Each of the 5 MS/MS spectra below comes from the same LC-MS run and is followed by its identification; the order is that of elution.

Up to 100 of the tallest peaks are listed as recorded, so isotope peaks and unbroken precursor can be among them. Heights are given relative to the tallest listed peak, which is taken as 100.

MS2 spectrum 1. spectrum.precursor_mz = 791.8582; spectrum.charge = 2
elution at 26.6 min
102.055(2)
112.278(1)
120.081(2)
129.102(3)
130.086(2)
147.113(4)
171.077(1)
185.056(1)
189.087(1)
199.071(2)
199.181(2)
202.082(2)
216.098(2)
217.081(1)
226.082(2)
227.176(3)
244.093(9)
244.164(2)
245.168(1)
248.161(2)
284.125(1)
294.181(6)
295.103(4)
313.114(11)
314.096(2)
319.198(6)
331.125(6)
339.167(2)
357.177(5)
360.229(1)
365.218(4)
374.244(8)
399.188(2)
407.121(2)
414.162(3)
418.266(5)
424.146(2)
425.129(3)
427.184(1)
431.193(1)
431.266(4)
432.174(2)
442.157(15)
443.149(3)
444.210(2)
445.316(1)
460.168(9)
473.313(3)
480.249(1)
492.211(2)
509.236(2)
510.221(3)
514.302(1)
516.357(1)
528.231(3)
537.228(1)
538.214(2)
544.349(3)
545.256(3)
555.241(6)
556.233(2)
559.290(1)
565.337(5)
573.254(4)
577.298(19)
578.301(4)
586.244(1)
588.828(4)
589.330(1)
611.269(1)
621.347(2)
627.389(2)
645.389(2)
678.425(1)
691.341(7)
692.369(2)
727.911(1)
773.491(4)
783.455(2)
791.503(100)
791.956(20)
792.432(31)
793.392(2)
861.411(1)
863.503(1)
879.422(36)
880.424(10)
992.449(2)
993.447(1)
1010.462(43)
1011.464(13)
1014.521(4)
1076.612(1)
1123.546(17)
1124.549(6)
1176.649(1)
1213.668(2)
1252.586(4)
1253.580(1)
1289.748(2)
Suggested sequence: ESNELMSTNPDAFK
Certainty: almost certain
Not ruled out: none
Share of listed intensity explained: 51%
Bonds covered: 11 of 13
Observed mass: 1581.702 Da
Peak identities: 102.055 a1, 120.081 imm. F, 129.102 y1-18, 130.086 y1-17, 147.113 y1, 189.087 a2, 199.071 b2-18, 202.082 SN internal, 216.098 TN internal, 217.081 b2, 226.082 NE-18 internal, 244.093 NE internal, 284.125 PDA internal, 294.181 y2, 313.114 b3-18, 314.096 b3-17, 331.125 b3, 339.167 NEL-18 internal, 357.177 NEL internal, 365.218 y3, 431.193 PDAF internal, 432.174 a4, 442.157 b4-18, 444.210 SNEL internal, 460.168 b4, 480.249 y4, 545.256 a5, 555.241 b5-18, 559.290 y5-18, 573.254 b5, 577.298 y5, 578.301 y5 M+1, 691.341 y6, 861.411 y8-18, 879.422 y8, 880.424 y8 M+1, 992.449 y9-18, 993.447 y9-18 M+1, 1010.462 y9, 1011.464 y9 M+1, 1123.546 y10, 1124.549 y10 M+1, 1252.586 y11, 1253.580 y11 M+1

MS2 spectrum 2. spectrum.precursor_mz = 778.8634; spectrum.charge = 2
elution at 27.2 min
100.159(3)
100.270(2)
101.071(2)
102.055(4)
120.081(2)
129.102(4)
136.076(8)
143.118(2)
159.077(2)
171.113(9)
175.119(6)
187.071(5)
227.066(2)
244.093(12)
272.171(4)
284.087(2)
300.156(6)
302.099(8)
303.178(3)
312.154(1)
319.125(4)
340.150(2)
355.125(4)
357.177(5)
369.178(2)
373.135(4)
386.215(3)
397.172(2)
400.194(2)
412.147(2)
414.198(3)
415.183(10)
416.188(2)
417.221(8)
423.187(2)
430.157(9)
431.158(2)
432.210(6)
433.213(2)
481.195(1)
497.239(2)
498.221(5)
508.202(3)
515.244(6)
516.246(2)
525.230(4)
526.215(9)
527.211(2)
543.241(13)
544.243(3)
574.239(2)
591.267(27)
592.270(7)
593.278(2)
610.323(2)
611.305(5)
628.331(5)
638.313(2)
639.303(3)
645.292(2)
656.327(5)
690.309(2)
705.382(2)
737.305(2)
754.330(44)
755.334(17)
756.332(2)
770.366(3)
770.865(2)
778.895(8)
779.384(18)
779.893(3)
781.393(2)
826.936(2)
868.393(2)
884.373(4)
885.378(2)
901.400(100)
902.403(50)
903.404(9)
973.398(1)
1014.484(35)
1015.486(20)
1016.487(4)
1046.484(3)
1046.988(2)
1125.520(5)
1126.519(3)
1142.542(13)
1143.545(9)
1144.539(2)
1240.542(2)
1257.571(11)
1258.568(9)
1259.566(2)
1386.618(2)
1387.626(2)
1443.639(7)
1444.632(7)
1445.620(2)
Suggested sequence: IGEDQIFYC[+71.0371]NQR
Certainty: highly likely
Not ruled out: none
Observed mass: 1555.712 Da
Peak identities: 101.071 imm. Q, 102.055 imm. E, 120.081 imm. F, 136.076 imm. Y, 143.118 a2, 159.077 GE-28 internal, 171.113 b2, 175.119 y1, 187.071 GE internal, 244.093 DQ internal, 284.087 GED-18 internal, 300.156 b3, 302.099 GED internal, 303.178 y2, 355.125 EDQ-18 internal, 357.177 DQI internal, 373.135 EDQ internal, 397.172 b4-18, 400.194 y3-17, 415.183 b4, 416.188 b4 M+1, 417.221 y3, 430.157 GEDQ internal, 431.158 GEDQ internal M+1, 515.244 a5, 516.246 a5 M+1, 525.230 b5-18, 526.215 b5-17, 543.241 b5, 544.243 b5 M+1, 574.239 y4-17, 591.267 y4, 592.270 y4 M+1, 593.278 y4 M+2, 628.331 a6, 638.313 b6-18, 639.303 b6-17, 656.327 b6, 737.305 y5-17, 754.330 y5, 755.334 y5 M+1, 756.332 y5 M+2, 884.373 y6-17, 885.378 y6-17 M+1, 901.400 y6, 902.403 y6 M+1, 903.404 y6 M+2, 1014.484 y7, 1015.486 y7 M+1, 1016.487 y7 M+2, 1125.520 y8-17, 1126.519 y8-17 M+1, 1142.542 y8, 1143.545 y8 M+1, 1144.539 y8 M+2, 1240.542 y9-17, 1257.571 y9, 1258.568 y9 M+1, 1259.566 y9 M+2, 1386.618 y10, 1387.626 y10 M+1, 1443.639 y11, 1444.632 y11 M+1

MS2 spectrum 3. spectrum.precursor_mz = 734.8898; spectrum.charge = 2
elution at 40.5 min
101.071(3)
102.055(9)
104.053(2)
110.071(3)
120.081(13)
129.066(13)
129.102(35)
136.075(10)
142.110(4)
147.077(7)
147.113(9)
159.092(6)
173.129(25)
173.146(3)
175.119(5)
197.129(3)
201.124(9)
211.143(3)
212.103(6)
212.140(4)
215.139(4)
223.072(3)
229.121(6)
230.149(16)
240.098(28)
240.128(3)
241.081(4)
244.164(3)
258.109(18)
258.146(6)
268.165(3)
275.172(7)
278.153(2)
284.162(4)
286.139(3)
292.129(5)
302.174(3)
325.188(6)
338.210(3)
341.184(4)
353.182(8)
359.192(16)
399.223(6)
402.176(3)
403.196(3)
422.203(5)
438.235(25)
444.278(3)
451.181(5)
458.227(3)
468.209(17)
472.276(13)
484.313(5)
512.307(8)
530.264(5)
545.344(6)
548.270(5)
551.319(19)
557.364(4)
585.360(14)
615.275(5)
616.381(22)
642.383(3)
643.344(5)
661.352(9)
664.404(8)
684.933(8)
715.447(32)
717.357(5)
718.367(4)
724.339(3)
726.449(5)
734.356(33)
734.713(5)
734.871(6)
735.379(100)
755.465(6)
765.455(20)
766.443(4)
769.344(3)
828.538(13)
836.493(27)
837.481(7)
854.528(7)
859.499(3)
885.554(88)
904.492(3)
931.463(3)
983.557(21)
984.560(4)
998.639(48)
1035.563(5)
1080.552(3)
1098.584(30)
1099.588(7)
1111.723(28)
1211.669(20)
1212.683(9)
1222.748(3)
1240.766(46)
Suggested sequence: EQLDFATILYQK
Certainty: almost certain
Not ruled out: none
Share of listed intensity explained: 32%
Bonds covered: 10 of 11
Observed mass: 1467.765 Da
Peak identities: 101.071 imm. Q, 102.055 a1, 120.081 imm. F, 129.102 y1-18, 136.075 imm. Y, 147.113 y1, 240.098 b2-18, 241.081 b2-17, 258.109 b2, 258.146 y2-17, 275.172 y2, 353.182 b3-18, 438.235 y3, 468.209 b4-18, 551.319 y4, 615.275 b5-18, 664.404 y5, 765.455 y6, 836.493 y7, 983.557 y8, 984.560 y8 M+1, 1098.584 y9, 1099.588 y9 M+1, 1211.669 y10, 1212.683 y10 M+1
Probably mixed in: TKELLGLVASAVLR (2+, m/z 735.46): 175.119 y1, 230.149 b2, 359.192 b3, 472.276 b4, 545.344 y5, 585.360 b5, 616.381 y6, 642.383 b6, 715.447 y7, 755.465 b7, 885.554 y9, 998.639 y10, 1111.723 y11, 1240.766 y12

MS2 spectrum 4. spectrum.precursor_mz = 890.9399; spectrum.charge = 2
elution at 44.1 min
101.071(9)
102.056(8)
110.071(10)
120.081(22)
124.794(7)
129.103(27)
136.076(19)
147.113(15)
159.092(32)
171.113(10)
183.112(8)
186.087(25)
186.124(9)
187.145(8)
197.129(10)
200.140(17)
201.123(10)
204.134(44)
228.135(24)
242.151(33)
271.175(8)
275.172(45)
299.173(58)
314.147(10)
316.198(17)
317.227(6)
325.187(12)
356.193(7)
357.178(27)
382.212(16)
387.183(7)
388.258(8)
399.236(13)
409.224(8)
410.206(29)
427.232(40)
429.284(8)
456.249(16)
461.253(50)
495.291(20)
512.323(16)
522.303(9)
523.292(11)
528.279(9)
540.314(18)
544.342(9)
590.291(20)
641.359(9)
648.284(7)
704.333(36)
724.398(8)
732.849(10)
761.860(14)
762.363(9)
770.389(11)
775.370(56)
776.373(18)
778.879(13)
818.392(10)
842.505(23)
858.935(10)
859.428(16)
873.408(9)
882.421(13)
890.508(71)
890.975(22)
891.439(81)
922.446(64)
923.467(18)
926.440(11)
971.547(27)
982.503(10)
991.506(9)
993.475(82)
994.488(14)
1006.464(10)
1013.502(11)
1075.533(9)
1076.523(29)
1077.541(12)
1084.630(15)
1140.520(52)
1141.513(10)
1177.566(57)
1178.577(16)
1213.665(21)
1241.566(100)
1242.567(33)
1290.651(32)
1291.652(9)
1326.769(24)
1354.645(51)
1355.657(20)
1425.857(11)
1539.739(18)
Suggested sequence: GAIGQLTM(ox)AFANEWAGK
Certainty: almost certain
Not ruled out: none
Share of listed intensity explained: 66%
Bonds covered: 14 of 16
Observed mass: 1779.865 Da
Peak identities: 101.071 a2, 102.056 imm. E, 120.081 imm. F, 129.103 y1-18, 147.113 y1, 159.092 imm. W, 171.113 IG internal, 186.087 GQ internal, 186.124 y2-18, 204.134 y2, 242.151 b3, 271.175 a4, 275.172 y3, 299.173 b4, 399.236 a5, 409.224 b5-18, 410.206 b5-17, 427.232 b5, 461.253 y4, 512.323 a6, 522.303 b6-18, 523.292 b6-17, 540.314 b6, 590.291 y5, 641.359 b7, 704.333 y6, 724.398 b8-64, 732.849 y13-18^2+, 761.860 y14-17^2+, 762.363 y14-17^2+ M+1, 770.389 b8-18, 775.370 y7, 776.373 y7 M+1, 818.392 y15-17^2+, 858.935 prec-64^2+, 859.428 b9, 882.421 prec-17^2+, 922.446 y8, 993.475 y9, 1076.523 y10-64, 1077.541 b11, 1140.520 y10, 1177.566 y11-64, 1178.577 y11-64 M+1, 1241.566 y11, 1242.567 y11 M+1, 1290.651 y12-64, 1291.652 y12-64 M+1, 1354.645 y12, 1355.657 y12 M+1, 1539.739 y14
Probably mixed in: NIEVLELEGLQGVAGLK (2+, m/z 891.51): 228.135 b2, 357.178 b3, 388.258 y4, 456.249 b4, 544.342 y6, 842.505 y9, 971.547 y10, 1084.630 y11, 1326.769 y13

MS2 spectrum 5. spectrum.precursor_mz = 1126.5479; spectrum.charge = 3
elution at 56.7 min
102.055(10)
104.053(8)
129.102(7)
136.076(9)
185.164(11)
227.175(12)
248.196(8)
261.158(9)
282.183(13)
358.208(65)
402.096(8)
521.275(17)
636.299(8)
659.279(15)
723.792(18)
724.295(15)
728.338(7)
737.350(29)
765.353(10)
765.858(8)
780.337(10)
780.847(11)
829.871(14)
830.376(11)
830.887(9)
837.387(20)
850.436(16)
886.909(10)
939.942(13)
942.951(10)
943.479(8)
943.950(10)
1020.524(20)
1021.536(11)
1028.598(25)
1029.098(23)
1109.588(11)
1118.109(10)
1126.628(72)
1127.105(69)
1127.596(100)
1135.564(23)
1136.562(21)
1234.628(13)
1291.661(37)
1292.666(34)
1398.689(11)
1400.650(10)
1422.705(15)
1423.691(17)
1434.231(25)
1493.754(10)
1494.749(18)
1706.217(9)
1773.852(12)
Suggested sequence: VIPWTVNNETDMEELLAMGVDGLITDYPNK
Certainty: highly likely
Not ruled out: none
Share of listed intensity explained: 40%
Bonds covered: 13 of 29
Observed mass: 3376.622 Da
Peak identities: 102.055 imm. E, 104.053 imm. M, 129.102 y1-18, 136.076 imm. Y, 185.164 a2, 227.175 LL internal, 261.158 y2, 358.208 y3, 521.275 y4, 636.299 y5, 737.350 y6, 850.436 y7, 1020.524 y9, 1021.536 y9 M+1, 1135.564 y10, 1136.562 y10 M+1, 1234.628 y11, 1291.661 y12, 1292.666 y12 M+1, 1400.650 b12, 1422.705 y13, 1493.754 y14, 1494.749 y14 M+1

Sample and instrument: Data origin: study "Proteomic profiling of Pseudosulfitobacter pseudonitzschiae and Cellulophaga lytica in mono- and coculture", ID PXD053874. The study covers Cellulophaga lytica and Pseudosulfitobacter pseudonitzschiae. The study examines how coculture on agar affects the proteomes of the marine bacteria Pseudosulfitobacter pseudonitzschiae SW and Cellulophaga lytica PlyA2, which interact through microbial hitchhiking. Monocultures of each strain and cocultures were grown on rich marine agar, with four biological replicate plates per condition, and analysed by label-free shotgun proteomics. Sample conditions: material: cells from agar colonies; medium: RMAR agar (1.2% agar). Digestion was done with trypsin. Spectra were acquired by HCD fragmentation; the instrument was Orbitrap Exploris 480.